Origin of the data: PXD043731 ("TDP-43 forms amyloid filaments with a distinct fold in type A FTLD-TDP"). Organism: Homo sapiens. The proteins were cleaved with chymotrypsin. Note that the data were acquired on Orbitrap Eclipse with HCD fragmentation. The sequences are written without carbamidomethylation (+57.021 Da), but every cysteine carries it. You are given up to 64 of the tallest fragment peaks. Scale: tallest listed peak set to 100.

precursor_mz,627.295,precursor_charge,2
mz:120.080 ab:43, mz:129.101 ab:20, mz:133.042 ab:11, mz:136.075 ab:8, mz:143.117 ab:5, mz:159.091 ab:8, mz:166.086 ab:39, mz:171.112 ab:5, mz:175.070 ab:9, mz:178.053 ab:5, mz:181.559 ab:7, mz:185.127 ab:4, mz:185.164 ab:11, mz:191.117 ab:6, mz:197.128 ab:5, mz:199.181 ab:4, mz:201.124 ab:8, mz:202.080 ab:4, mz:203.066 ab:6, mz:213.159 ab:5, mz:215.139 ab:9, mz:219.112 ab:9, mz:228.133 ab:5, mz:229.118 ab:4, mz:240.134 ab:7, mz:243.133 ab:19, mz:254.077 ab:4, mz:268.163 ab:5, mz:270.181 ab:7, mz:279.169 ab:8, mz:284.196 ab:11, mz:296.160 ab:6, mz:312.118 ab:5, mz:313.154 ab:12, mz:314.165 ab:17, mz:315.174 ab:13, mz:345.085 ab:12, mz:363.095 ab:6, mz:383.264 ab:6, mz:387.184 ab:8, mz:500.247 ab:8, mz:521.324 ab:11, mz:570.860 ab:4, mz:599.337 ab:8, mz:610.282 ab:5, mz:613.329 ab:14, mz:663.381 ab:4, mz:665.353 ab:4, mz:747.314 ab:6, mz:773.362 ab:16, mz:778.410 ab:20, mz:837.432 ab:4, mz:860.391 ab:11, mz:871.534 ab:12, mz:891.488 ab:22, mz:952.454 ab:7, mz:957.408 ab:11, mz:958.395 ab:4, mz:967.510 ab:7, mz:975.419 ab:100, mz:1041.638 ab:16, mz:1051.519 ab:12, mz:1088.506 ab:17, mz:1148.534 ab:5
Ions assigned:
166.086  y1 +F
279.169  y2 +I
663.381  y5 +RLD
778.410  y6 +D
891.488  y7 +L
1051.519  y8 +C
203.066  b2 +DS
363.095  b3 +C
747.314  b6 +LDR
860.391  b7 +L
975.419  b8 +D
1088.506  b9 +I
345.085  b3-18
957.408  b8-18
958.395  b8-17
175.070  a2
201.124  int. LD-28
229.118  int. LD
500.247  int. DRLD
120.080  imm F
133.042  imm C(cam)
Hits:
* DSCLDRLDIF	secure
Modified residues: only the fixed ones
Formula: C53H84N14O19S
Protein: Cullin-associated NEDD8-dissociated protein 1 (CAND1, Q86VP6)
Measured neutral mass: 1252.575 Da
Order not fixed by the main ion series: D1-S2